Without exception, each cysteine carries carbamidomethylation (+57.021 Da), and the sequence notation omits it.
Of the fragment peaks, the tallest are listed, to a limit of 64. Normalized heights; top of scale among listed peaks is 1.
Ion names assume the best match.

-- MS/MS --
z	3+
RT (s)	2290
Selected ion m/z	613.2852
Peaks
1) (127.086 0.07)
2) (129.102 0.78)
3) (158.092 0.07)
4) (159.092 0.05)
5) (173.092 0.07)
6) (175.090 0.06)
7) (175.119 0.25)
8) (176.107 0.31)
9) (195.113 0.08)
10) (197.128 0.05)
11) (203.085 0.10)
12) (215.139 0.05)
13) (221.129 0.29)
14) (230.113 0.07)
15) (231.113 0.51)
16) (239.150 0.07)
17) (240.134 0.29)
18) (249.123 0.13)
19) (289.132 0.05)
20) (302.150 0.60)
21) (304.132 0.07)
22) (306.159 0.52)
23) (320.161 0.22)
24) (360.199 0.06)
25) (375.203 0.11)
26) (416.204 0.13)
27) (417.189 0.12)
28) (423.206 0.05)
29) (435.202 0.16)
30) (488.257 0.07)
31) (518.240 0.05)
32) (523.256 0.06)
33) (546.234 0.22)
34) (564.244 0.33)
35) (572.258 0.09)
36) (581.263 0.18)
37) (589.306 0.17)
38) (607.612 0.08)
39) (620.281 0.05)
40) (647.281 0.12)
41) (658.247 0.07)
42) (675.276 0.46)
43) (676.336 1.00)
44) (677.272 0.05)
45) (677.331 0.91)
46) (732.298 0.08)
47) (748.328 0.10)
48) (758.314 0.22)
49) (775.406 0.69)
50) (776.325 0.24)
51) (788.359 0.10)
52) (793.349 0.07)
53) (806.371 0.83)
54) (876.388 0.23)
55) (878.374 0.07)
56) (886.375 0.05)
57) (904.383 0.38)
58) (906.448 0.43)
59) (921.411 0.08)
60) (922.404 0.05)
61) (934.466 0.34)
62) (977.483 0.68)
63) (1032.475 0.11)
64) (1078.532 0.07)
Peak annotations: y1-NH3 = 158.092, y1 = 175.119, internal-TQ = 230.113, y2-NH3 = 289.132, y2 = 306.159, b3 = 417.189, y3 = 435.202, a4 = 518.240, y8-NH3++ = 523.256, b4 = 546.234, y4 = 564.244, b9-H2O++ = 572.258, b9++ = 581.263, parent-NH3+++ = 607.612, a5 = 647.281, b5-NH3 = 658.247, b5 = 675.276, y5 = 677.331, a6 = 748.328, b6-H2O = 758.314, b6 = 776.325, y6-H2O = 788.359, y6 = 806.371, a7 = 876.388, b7-H2O = 886.375, b7 = 904.383, y7 = 934.466, b8 = 1032.475
Proposed sequence: RMEEETQKELEEMR
How sure: firm, 99%
Modified residues: none
Elemental formula: C73H124N22O29S2
Error: -0.4 ppm
Cleavages seen: 11 of 13
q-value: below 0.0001
Protein match: Phosphatidylinositol transfer protein beta isoform (pitpnb, A0A8P4G550)
Position in protein: 243-256

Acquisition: In terms of species, the sample is from Dicentrarchus labrax. Recorded for this sample: material: liver; time: 85 days of feeding. Digestion protease: trypsin. Spectra were acquired on Q Exactive.